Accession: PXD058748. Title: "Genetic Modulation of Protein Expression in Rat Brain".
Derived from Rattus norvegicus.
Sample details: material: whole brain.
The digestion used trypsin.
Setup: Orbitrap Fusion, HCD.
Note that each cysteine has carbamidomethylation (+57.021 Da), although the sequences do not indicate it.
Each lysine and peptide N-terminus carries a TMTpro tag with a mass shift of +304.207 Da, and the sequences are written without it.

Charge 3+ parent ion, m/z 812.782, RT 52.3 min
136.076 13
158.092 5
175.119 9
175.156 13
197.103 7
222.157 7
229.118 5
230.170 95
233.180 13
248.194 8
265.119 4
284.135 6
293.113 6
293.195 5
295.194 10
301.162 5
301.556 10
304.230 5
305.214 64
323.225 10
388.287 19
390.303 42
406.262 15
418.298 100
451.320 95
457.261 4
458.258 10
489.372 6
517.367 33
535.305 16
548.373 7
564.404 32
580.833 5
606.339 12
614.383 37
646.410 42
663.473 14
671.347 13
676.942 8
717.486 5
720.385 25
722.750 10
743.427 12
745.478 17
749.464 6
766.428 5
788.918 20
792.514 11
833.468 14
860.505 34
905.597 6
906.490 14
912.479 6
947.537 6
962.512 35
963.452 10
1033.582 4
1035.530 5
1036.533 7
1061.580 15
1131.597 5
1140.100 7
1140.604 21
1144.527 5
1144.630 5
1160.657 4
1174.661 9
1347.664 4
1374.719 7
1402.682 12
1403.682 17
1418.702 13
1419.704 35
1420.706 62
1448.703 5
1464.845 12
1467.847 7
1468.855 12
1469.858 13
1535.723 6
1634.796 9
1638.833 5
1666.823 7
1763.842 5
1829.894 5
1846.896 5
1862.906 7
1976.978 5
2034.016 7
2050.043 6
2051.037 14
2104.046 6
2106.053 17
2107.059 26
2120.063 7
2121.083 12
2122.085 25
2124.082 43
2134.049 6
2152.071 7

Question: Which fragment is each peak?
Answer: 136.076: Imm-Y | 301.162: internal SGR | 305.214: cleaved tag | 390.303: a1 | 418.298: b1 | 451.320: y1 | 489.372: a2 | 517.367: b2 | 580.833: b8++ | 614.383: y2 | 646.410: b3 | 717.486: a4 | 743.427: y3 | 745.478: b4 | 788.918: y10++ | 860.505: b5 | 906.490: y4 | 947.537: b6 | 1035.530: y5 | 1036.533: y5 iso1 | 1131.597: y6-NH3 | 1160.657: b8

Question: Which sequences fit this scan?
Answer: LVEVDSGRQIEYEYK
Estimated confidence: 99%
Further peaks fit a co-eluting peptide: TEANLEVLK (2+, m/z 812.99): 535.305: b2 | 564.404: y2 | 606.339: b3 | 663.473: y3 | 720.385: b4 | 792.514: y4 | 833.468: b5 | 905.597: y5 | 962.512: b6 | 1061.580: b7 | 1174.661: b8